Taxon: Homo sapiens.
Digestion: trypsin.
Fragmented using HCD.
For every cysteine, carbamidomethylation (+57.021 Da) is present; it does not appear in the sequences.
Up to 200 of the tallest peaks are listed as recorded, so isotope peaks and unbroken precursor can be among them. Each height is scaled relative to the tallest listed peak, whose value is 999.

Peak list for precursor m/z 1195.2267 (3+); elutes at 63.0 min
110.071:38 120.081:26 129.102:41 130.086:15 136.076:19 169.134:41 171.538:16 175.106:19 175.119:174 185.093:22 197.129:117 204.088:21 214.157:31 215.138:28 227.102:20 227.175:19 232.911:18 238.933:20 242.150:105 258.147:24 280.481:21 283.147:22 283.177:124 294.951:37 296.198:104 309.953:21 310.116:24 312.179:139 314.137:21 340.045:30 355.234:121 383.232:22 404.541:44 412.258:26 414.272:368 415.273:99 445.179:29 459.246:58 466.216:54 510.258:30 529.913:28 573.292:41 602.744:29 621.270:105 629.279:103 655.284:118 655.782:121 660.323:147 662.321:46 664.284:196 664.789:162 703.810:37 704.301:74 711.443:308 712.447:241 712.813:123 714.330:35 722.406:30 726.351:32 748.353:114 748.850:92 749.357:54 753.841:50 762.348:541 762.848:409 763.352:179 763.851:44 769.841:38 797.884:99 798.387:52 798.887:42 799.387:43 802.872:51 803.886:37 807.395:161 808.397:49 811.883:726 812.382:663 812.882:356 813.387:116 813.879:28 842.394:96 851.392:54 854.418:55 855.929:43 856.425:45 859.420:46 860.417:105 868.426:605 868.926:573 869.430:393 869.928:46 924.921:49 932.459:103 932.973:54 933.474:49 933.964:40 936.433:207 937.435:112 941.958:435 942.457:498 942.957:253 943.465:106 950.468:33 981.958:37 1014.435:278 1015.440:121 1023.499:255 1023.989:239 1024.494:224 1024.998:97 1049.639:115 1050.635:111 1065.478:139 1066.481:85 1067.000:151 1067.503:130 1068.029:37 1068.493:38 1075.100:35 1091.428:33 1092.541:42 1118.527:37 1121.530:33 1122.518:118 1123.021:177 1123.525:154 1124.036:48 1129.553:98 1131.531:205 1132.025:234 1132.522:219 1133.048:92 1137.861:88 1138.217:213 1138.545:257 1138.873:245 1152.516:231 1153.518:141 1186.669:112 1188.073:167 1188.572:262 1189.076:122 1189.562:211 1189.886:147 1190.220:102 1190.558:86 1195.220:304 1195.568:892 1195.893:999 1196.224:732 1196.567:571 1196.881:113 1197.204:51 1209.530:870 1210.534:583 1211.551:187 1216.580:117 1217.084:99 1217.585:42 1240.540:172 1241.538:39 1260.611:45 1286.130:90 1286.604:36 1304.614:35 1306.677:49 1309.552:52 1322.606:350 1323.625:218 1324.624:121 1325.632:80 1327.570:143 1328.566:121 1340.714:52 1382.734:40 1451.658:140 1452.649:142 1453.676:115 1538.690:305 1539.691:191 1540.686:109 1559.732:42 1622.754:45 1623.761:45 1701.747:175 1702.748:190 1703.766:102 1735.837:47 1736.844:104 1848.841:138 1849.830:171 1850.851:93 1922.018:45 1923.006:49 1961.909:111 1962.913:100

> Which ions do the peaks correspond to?
110.071 = immonium H | 120.081 = immonium F | 136.076 = immonium Y | 169.134 = PV-CO internal | 175.119 = y1 | 185.093 = PS internal | 197.129 = PV internal | 227.102 = PE internal | 258.147 = IGS internal | 296.198 = PVV internal | 310.116 = b3 | 312.179 = y2 | 314.137 = PES internal | 383.232 = SPVV internal | 459.246 = y3 | 466.216 = b4 | 510.258 = PESPV internal | 573.292 = y4 | 629.279 = b5 | 655.284 = b12-H2O 2+ | 655.782 = b12-NH3 2+ | 660.323 = y5 | 664.284 = b12 2+ | 664.789 = b12 2+ iso1 | 703.810 = b13-H2O 2+ | 704.301 = b13-NH3 2+ | 712.813 = b13 2+ | 753.841 = b14-NH3 2+ | 762.348 = b14 2+ | 762.848 = b14 2+ iso1 | 763.352 = b14 2+ iso2 | 763.851 = b14 2+ iso3 | 769.841 = y13 2+ | 802.872 = b15-H2O 2+ | 807.395 = y6 | 808.397 = y6 iso1 | 811.883 = b15 2+ | 812.382 = b15 2+ iso1 | 812.882 = b15 2+ iso2 | 813.387 = b15 2+ iso3 | 851.392 = y14 2+ | 859.420 = b16-H2O 2+ | 868.426 = b16 2+ | 868.926 = b16 2+ iso1 | 869.430 = b16 2+ iso2 | 869.928 = b16 2+ iso3 | 924.921 = y15 2+ | 936.433 = y7 | 937.435 = y7 iso1 | 941.958 = b17 2+ | 942.457 = b17 2+ iso1 | 942.957 = b17 2+ iso2 | 943.465 = b17 2+ iso3 | 1014.435 = b9 | 1015.440 = b9 iso1 | 1023.499 = b18 2+ | 1065.478 = y8 | 1066.481 = y8 iso1 | 1067.000 = b19 2+ | 1067.503 = b19 2+ iso1 | 1122.518 = b20-H2O 2+ | 1123.021 = b20-NH3 2+ | 1123.525 = b20-NH3 2+ iso1 | 1124.036 = b20-NH3 2+ iso2 | 1131.531 = b20 2+ | 1132.025 = b20 2+ iso1 | 1132.522 = b20 2+ iso2 | 1152.516 = y9 | 1153.518 = y9 iso1 | 1188.073 = b21 2+ | 1188.572 = b21 2+ iso1 | 1189.076 = b21 2+ iso2 | 1195.220 = prec 3+ | 1209.530 = y10 | 1210.534 = y10 iso1 | 1216.580 = b22 2+ | 1217.084 = b22 2+ iso1 | 1217.585 = b22 2+ iso2 | 1240.540 = b11 | 1241.538 = b11 iso1 | 1304.614 = y11-H2O | 1309.552 = b12-H2O | 1322.606 = y11 | 1327.570 = b12 | 1328.566 = b12 iso1 | 1451.658 = y12 | 1453.676 = b26-H2O 2+ | 1538.690 = y13 | 1539.691 = y13 iso1 | 1540.686 = y13 iso2 | 1559.732 = y27 2+ | 1622.754 = b15 | 1623.761 = b15 iso1 | 1701.747 = y14 | 1702.748 = y14 iso1 | 1735.837 = b16 | 1848.841 = y15 | 1849.830 = y15 iso1 | 1961.909 = y16 | 1962.913 = y16 iso1

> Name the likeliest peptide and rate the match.
* GDHRYPSSNPESPVVIFYSEIGSEEFSNFHR (almost certain)

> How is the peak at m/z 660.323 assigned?
Ion y5 is the peak at m/z 660.323: the last 5 residues (SNFHR), charge 1+.